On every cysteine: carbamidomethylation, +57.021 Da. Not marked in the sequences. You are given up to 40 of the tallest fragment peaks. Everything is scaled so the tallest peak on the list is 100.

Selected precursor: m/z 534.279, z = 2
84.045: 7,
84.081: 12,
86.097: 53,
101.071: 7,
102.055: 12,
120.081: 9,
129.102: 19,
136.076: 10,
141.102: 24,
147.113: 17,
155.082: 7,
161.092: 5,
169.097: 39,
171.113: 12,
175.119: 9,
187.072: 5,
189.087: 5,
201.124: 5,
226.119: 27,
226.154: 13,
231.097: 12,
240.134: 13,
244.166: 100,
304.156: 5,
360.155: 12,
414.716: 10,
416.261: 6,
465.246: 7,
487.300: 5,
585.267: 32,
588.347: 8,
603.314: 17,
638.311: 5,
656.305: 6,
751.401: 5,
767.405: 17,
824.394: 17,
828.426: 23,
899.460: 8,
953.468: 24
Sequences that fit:
#1 APAPQPFDPK | 99%
Mods: none
Elemental formula: C50H74N12O14
Calculated monoisotopic mass: 1066.5447 Da
Matched intensity: 66%
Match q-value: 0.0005
Fragment ions: 244.17 -> y2; 169.10 -> b2; 585.27 -> int(PQPFD); 226.12 -> int(PQ); 141.10 -> a2; 828.43 -> y7; 129.10 -> y1-H2O; 603.31 -> y5; 147.11 -> y1; 824.39 -> b8; 240.13 -> b3; 226.15 -> y2-H2O; 360.16 -> int(PFD); 84.08 -> imm K-NH3; 414.72 -> y7(2+); 120.08 -> imm F; 899.46 -> y8; 465.25 -> b5; 84.05 -> imm Q-NH3; 101.07 -> imm Q

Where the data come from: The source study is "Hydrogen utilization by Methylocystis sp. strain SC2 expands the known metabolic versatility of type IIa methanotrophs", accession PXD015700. Sample origin: Methylocystis hydrogenophila. The sample: strain: SC2; material: cells. Digestion enzyme: trypsin. Acquisition instrument: Q Exactive.